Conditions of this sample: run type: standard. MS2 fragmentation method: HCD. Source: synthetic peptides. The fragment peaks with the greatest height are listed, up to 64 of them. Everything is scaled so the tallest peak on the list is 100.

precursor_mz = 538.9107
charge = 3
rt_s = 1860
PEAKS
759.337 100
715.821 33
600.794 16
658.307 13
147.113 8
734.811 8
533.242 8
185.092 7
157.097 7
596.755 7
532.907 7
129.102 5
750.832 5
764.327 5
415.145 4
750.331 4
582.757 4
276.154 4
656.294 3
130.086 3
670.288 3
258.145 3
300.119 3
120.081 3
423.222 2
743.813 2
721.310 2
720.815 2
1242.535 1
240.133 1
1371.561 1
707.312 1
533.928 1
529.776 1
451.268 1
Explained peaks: y1 +K (147.11) | y2 +E (276.15) | y3 +F (423.22) | y9++ (600.79) | y10++ +D (658.31) | y11++ +D (715.82) | y12++ +S (759.34) | b2 +PS (185.09) | b3 +D (300.12) | b4 +D (415.15) | b10++ (596.76) | b11++ +F (670.29) | b12++ +E (734.81) | y1-H2O (129.10) | y1-NH3 (130.09) | y2-H2O (258.15) | y11-NH3++ (707.31) | y12-H2O++ (750.33) | a2 (157.10) | precursor-H2O+++ (532.91) | imm(F) (120.08) | precursor-H2O+++ M+1 (533.24) | y12-H2O++ M+1 (750.83)
Top candidate: PSDDGQYRC(+57.02)LFEK (99%)
Monoisotopic mass: 1613.7144 Da; Explained intensity: 91%; Backbone bonds with an ion: 7 of 12; Stretches of unproven order: G5-L10